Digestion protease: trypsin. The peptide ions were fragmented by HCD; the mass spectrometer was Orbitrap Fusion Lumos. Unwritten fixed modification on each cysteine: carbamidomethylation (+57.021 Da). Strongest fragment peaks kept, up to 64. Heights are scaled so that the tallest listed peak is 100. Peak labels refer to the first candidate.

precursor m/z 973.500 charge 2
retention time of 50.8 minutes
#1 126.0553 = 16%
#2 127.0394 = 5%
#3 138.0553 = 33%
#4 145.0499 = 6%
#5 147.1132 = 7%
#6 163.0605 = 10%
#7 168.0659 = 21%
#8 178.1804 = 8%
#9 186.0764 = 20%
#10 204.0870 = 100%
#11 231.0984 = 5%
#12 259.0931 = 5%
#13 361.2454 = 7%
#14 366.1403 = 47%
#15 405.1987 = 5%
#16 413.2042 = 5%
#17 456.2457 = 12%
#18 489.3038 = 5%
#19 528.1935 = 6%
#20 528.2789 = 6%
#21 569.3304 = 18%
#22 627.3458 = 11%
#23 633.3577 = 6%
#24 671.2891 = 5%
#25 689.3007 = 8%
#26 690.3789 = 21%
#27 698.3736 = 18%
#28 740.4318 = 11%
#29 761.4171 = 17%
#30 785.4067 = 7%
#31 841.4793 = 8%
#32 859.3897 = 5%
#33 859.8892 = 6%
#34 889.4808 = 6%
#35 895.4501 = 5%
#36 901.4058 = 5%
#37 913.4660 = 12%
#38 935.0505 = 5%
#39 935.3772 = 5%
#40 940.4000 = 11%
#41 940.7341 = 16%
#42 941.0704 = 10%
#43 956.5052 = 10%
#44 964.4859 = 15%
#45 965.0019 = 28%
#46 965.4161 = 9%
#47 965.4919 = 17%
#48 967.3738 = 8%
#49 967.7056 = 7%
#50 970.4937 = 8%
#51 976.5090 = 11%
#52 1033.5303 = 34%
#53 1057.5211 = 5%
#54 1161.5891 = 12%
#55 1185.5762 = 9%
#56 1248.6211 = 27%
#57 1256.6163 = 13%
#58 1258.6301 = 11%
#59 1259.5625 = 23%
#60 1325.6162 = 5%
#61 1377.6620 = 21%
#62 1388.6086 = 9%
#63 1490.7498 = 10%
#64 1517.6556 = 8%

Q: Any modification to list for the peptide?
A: Yes. Modification list: deamidation on Q7.

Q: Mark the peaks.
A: 147.1132 (y1) | 361.2454 (y3) | 456.2457 (b5) | 489.3038 (y4) | 569.3304 (b6) | 633.3577 (y6) | 690.3789 (y7) | 698.3736 (b7) | 761.4171 (y8) | 785.4067 (b8) | 889.4808 (y9) | 895.4501 (b9-H2O) | 913.4660 (b9) | 964.4859 (precursor-H2O^2) | 970.4937 (b10) | 976.5090 (y10) | 1033.5303 (y11) | 1057.5211 (b11) | 1161.5891 (y12) | 1185.5762 (b12) | 1248.6211 (y13) | 1256.6163 (b13) | 1377.6620 (y14) | 1490.7498 (y15)

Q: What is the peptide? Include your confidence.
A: AAAELLQ[Deamidated]SQGSQAGGSQTLK
Est. probability: 99%

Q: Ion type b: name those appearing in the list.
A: b5, b6, b7, b8, b9, b10, b11, b12 and b13.

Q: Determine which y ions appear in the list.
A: y1, y3, y4, y6, y7, y8, y9, y10, y11, y12, y13, y14 and y15.

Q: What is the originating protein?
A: Septin-6 (Septin6, Q9R1T4, Mus musculus), residues 401 to 420.

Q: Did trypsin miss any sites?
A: Missed cleavages: none.